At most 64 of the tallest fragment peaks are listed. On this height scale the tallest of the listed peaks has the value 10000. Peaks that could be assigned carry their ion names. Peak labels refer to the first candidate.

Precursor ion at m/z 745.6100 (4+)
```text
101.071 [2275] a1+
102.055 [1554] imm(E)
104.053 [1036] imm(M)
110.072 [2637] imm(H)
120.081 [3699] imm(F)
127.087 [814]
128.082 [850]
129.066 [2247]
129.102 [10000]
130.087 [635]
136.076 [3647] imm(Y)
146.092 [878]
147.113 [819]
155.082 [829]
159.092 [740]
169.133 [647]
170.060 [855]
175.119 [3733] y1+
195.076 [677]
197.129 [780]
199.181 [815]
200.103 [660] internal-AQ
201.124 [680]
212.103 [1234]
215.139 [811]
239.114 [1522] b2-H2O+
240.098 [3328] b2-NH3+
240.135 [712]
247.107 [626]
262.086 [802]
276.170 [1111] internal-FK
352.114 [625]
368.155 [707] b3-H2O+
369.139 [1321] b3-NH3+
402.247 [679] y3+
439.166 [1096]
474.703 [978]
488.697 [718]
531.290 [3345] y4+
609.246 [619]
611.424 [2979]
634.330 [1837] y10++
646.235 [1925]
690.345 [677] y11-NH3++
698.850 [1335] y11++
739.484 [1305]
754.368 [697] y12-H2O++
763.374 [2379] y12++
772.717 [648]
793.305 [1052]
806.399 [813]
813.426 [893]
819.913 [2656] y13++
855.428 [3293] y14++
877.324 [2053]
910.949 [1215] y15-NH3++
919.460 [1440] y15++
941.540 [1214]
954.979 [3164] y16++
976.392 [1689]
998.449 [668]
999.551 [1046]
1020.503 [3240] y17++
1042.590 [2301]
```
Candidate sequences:
* QQEYDFKMAQALEELRSQHDEQVR at M+1 (probable)
Mods: none; Formula: C126H196N38O44S; Calculated monoisotopic mass: 2977.3988 Da; Share of listed intensity explained: 52%; Bond coverage: 11 of 23; Organism: Homo sapiens

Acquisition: The sample was taken from Homo sapiens. Sample details: material: peripheral blood mononuclear cells; treatment: inflammatory stimulation; extract: nuclear proteins; method: Q Exactive LC-MS/MS. Protein cleavage by trypsin. These are HCD spectra.